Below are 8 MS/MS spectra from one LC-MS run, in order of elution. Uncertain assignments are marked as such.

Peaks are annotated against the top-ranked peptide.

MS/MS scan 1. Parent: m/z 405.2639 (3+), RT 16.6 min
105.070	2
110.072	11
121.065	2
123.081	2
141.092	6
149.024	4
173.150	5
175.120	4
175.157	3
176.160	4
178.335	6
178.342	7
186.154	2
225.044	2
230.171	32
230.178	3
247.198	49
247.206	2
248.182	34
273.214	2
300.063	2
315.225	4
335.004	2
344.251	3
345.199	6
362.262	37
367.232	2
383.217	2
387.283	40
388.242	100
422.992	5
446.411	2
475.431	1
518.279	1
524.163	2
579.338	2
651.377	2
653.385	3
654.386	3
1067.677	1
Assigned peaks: no ion series assigned
Top hit: none found

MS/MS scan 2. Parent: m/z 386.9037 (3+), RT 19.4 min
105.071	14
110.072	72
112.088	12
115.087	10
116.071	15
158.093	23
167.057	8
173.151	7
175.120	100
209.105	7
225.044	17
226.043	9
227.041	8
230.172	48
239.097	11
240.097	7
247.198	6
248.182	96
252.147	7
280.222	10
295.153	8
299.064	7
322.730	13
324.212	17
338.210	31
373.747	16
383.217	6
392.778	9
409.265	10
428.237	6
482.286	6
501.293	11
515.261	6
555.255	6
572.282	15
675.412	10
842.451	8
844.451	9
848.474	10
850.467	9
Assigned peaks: y1 +R = 175.120 | y5 = 515.261 | y6 +G = 572.282 | b2^2 +[TMT6plex]-K[TMT6plex]G = 322.730 | y1-NH3 = 158.093 | y6-NH3 = 555.255 | immonium R-NH3 = 112.088 | tag ion = 230.172
Top hit: [TMT6plex]-K[TMT6plex]GPAGDR
Probability correct: 60%

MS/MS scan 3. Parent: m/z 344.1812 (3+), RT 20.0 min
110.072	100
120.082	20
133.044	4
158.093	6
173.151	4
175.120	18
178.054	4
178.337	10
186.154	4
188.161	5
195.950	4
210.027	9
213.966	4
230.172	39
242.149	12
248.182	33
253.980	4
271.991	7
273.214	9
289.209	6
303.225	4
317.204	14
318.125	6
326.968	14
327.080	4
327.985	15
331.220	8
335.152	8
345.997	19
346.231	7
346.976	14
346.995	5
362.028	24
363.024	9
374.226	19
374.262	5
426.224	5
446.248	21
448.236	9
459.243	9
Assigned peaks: no ion series assigned
Top hit: no peptide assigned

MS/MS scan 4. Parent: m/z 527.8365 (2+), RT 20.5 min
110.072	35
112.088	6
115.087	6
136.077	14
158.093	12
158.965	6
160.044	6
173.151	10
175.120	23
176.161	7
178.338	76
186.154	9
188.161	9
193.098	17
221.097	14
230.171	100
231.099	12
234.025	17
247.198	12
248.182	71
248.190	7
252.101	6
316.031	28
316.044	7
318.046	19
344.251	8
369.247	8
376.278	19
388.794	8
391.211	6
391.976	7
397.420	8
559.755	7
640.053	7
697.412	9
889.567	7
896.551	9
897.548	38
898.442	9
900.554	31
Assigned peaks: no ion series assigned
Top hit: not identified

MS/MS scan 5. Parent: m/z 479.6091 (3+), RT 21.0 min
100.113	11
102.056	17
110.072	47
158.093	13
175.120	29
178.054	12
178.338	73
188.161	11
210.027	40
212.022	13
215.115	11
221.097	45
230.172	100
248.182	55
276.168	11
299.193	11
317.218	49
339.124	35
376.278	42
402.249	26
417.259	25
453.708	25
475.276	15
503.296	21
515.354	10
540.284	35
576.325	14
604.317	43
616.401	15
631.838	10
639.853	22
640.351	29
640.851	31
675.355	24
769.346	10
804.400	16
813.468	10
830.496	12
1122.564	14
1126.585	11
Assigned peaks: y1 +K[TMT6plex] = 376.278 | y3^2 +TR = 317.218 | y5^2 +AE = 417.259 | b3 +[TMT6plex]-GST = 475.276 | b4 +E = 604.317 | b5 +A = 675.355 | b6 +E = 804.400 | y2-NH3 = 515.354 | y3-NH3 = 616.401 | a4 = 576.325 | immonium E = 102.056 | tag ion = 230.172
Top hit: [TMT6plex]-GSTEAETRK[TMT6plex]
Probability correct: 75%

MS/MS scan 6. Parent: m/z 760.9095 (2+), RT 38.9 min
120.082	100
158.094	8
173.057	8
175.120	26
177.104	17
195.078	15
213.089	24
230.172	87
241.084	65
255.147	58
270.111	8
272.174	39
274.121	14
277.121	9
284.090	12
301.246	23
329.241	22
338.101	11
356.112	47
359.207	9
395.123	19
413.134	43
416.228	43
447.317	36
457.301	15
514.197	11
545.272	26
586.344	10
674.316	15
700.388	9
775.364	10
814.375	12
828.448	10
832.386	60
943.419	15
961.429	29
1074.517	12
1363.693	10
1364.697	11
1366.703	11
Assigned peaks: no ion series assigned
Top hit: unknown

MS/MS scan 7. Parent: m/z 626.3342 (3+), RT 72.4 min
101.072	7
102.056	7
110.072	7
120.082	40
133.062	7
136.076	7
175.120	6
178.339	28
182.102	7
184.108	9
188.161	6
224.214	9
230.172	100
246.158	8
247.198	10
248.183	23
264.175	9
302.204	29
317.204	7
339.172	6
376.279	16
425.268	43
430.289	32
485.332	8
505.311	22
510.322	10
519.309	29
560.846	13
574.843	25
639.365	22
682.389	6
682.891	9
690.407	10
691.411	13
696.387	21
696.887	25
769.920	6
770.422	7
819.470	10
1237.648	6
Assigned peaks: no ion series assigned
Top hit: no confident match

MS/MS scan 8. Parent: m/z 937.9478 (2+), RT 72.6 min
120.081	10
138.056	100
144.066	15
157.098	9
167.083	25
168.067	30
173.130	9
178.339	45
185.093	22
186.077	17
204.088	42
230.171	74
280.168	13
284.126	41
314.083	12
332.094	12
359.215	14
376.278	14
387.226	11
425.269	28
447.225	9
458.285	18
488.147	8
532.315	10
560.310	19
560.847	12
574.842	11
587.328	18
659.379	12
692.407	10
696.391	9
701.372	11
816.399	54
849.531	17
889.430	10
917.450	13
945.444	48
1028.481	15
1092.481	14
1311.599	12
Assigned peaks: no ion series assigned
Top hit: unassigned

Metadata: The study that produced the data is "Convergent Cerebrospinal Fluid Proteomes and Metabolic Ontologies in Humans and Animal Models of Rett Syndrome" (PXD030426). Species in the dataset: Homo sapiens and Rattus norvegicus. Proteins were cut into peptides with trypsin. The spectra come from Orbitrap Fusion Lumos, and fragmentation was by HCD.